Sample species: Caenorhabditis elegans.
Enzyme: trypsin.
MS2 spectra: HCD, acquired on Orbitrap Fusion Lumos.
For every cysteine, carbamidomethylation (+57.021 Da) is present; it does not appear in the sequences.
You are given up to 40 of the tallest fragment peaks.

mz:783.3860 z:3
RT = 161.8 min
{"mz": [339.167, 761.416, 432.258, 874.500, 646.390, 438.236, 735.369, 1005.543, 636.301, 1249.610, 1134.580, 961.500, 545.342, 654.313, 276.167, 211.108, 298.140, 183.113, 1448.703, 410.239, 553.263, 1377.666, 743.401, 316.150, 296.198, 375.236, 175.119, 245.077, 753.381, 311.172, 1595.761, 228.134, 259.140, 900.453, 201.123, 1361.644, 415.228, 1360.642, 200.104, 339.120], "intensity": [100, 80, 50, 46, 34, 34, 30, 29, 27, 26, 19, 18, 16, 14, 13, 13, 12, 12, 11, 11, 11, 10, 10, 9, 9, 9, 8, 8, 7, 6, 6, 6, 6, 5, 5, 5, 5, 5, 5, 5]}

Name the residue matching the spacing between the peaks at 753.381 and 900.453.
The spacing of 147.072 matches phenylalanine (F), whose residue mass is 147.068.

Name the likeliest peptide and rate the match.
(pyro)-QVQVDTVFAQDEMIDTIGVTR
Posterior probability: 0.99

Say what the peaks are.
- 339.167: b_3
- 761.416: y_7
- 432.258: y_4
- 874.500: y_8
- 646.390: y_6
- 438.236: b_4
- 735.369: b_7-H2O
- 1005.543: y_9
- 636.301: b_6-H2O
- 1249.610: y_11
- 1134.580: y_10
- 545.342: y_5
- 654.313: b_6
- 276.167: y_2
- 211.108: b_2
- 298.140: VDT-H2O internal
- 183.113: a_2
- 1448.703: y_13
- 410.239: a_4
- 553.263: b_5
- 1377.666: y_12
- 743.401: y_7-H2O
- 316.150: VDT internal
- 375.236: y_3
- 175.119: y_1
- 245.077: DE internal
- 753.381: b_7
- 311.172: a_3
- 1595.761: y_14
- 228.134: VQ internal
- 259.140: y_2-NH3
- 900.453: b_8
- 201.123: TV internal
- 1361.644: y_12-NH3 13C
- 415.228: y_4-NH3
- 1360.642: y_12-NH3
- 200.104: AQ internal

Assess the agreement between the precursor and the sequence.
Error in ppm: -0.2 (calculated m/z 783.3861).

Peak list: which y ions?
y1, y2, y3, y4, y5, y6, y7, y8, y9, y10, y11, y12, y13 and y14.